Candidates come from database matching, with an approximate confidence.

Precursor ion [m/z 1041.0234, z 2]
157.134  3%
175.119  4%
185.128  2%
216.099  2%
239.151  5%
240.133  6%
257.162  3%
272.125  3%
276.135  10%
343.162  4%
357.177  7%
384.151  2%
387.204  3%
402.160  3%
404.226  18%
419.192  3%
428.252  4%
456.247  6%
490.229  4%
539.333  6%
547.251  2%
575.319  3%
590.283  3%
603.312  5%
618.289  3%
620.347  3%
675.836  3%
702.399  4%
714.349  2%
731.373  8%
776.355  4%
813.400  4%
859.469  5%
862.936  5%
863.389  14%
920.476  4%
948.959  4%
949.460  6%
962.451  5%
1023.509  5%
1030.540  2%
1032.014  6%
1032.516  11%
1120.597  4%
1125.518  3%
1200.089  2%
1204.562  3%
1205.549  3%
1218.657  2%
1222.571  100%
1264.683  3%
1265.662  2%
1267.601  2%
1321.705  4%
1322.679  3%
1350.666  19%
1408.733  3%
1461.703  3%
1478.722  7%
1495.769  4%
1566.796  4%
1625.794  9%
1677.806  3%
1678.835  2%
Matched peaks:
a(2)	157.134
y(1)	175.119
b(2)	185.128
internal QK	257.162
internal GDV	272.125
internal FQ	276.135
b(4)	357.177
y(4)-NH3	387.204
y(4)	404.226
internal GDVF	419.192
a(5)	428.252
b(5)	456.247
internal DVFQ	490.229
a(6)	575.319
b(6)	603.312
y(13)++	675.836
b(7)-NH3	714.349
b(7)	731.373
y(8)	776.355
y(15)++	813.400
b(8)	859.469
y(16)++	862.936
y(9)	863.389
y(18)++	948.959
y(18)++ M+1	949.460
y(10)	962.451
parent-H2O++	1032.014
parent-NH3++	1032.516
y(11)	1125.518
y(12)-H2O	1204.562
y(12)-NH3	1205.549
b(11)	1218.657
y(12)	1222.571
y(13)	1350.666
y(14)-NH3	1461.703
y(14)	1478.722
y(15)	1625.794
b(16)	1677.806
Proposed peptide: AIGDVFQKPYVSGEADAASR
ID confidence: secure
Other contenders: none
Mods: none
Chemical formula: C91H141N25O31
Calculated monoisotopic mass: 2080.0225 Da
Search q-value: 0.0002
Species: Homo sapiens
Observed mass: 2080.032 Da

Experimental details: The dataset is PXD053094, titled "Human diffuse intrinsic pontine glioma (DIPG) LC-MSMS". Organism of origin: Homo sapiens. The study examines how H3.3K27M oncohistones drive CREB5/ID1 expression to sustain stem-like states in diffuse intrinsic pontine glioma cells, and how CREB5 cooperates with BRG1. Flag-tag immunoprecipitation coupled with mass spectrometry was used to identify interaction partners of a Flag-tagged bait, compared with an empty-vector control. Experimental condition: material: anti-Flag immunoprecipitate from whole-cell lysate; extract: Flag affinity pull-down, SDS-PAGE gel bands. Proteolytic enzyme: trypsin. Instrument used: Q Exactive HF. Fragmentation used: HCD.